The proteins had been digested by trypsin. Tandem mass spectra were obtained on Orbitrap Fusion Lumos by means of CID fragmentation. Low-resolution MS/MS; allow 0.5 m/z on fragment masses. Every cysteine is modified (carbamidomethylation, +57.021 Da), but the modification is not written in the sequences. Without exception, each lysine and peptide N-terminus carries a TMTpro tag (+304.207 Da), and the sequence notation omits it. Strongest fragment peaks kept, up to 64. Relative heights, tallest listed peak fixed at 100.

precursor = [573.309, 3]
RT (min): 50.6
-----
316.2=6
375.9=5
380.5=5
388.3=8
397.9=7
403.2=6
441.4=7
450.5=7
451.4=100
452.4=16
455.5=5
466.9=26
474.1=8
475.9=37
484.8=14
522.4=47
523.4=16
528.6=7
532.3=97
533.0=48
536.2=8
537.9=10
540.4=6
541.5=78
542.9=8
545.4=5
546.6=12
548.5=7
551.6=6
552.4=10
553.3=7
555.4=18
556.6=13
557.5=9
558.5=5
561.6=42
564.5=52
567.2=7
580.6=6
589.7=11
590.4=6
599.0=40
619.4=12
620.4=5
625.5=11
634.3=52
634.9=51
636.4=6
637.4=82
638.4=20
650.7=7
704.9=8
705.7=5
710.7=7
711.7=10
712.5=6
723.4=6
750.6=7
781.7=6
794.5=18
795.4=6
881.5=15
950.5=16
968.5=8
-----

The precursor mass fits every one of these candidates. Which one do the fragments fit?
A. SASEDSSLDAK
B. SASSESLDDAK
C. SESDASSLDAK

Which one? C, SESDASSLDAK.

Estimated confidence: almost certain
Peaks accounted for: y1 (451.4), y2 (522.4), y3 (637.4), y4 (750.6), b4 (723.4), b5 (794.5), b5++ (397.9), b6 (881.5), b6++ (441.4), b7 (968.5), b7++ (484.8), b8++ (541.5), b9++ (599.0), b10++ (634.3), y3-H2O (619.4), b7-H2O (950.5), b7-H2O++ (475.9), b8-H2O++ (532.3), b10-H2O++ (625.5), y1 isotope (452.4), y2 isotope (523.4), y3 isotope (638.4), b5 isotope (795.4)